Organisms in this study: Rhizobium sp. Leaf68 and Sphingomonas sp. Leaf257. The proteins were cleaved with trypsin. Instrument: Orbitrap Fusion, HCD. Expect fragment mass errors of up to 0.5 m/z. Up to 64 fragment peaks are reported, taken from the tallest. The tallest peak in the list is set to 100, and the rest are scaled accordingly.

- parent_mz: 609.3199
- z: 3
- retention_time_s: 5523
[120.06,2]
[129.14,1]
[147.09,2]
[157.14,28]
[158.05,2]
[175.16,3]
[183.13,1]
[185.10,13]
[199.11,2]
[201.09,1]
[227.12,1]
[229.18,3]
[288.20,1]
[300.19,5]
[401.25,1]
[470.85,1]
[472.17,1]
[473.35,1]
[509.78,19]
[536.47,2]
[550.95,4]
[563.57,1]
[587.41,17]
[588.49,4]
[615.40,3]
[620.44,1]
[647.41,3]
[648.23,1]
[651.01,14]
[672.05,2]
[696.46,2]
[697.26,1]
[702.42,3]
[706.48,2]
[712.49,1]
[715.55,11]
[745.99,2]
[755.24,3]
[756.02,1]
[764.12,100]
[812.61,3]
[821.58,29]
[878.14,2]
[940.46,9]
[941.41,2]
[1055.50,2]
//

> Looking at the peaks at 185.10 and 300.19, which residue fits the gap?
The gap amounts to 115.09; the matching residue is aspartate (D) at residue mass 115.03.

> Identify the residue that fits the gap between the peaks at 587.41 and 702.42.
The distance between the peaks is 115.01, which fits the residue mass of aspartate (D), 115.03.

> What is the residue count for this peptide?
15 residues in total.

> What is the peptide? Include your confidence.
ALDPEAEREIDWLIR
Match probability: 99%

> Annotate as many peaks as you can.
157.14 is a(2) or y(1)-H2O | 175.16 is y(1) | 185.10 is b(2) | 300.19 is b(3) | 509.78 is y(12)+++ | 550.95 is y(8)++ | 587.41 is y(4) | 588.49 is y(4) isotope | 615.40 is y(9)++ | 651.01 is y(10)++ | 702.42 is y(5) | 706.48 is y(11)-H2O++ | 715.55 is y(11)++ | 764.12 is y(12)++ | 812.61 is y(13)-H2O++ | 821.58 is y(13)++